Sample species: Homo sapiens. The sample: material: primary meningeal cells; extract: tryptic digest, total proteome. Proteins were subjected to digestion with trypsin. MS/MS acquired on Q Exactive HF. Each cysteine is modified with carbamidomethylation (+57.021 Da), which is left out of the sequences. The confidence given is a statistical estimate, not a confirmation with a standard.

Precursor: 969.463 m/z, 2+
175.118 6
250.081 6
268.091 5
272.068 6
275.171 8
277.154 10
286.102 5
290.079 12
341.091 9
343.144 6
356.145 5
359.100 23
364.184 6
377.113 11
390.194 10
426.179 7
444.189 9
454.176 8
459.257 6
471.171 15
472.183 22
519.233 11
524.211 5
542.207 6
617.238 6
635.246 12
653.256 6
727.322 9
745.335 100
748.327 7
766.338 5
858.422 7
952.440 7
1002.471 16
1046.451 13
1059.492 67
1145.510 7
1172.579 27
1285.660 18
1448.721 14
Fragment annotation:
* 275.171 = y3
* 390.194 = y4
* 519.233 = y5
* 745.335 = y7
* 858.422 = y8
* 1002.471 = y10
* 1059.492 = y11
* 1172.579 = y12
* 1285.660 = y13
* 1448.721 = y14
* 290.079 = b2
* 377.113 = b3
* 653.256 = b5
* 766.338 = b6
* 727.322 = y7-18
* 272.068 = b2-18
* 359.100 = b3-18
* 472.183 = b4-18
* 635.246 = b5-18
* 748.327 = b6-18
* 277.154 = int(IY)
* 356.145 = int(PEE)
* 364.184 = int(SIY)
* 471.171 = int(PEED)
* 542.207 = int(PEEDA)
Sequence: ECSIYLIGGSIPEEDAGK (prob. 99%)
Mods: only the fixed ones
Calculated monoisotopic mass: 1936.9088 Da
Protein match: Omega-amidase NIT2 (NIT2, Q9NQR4)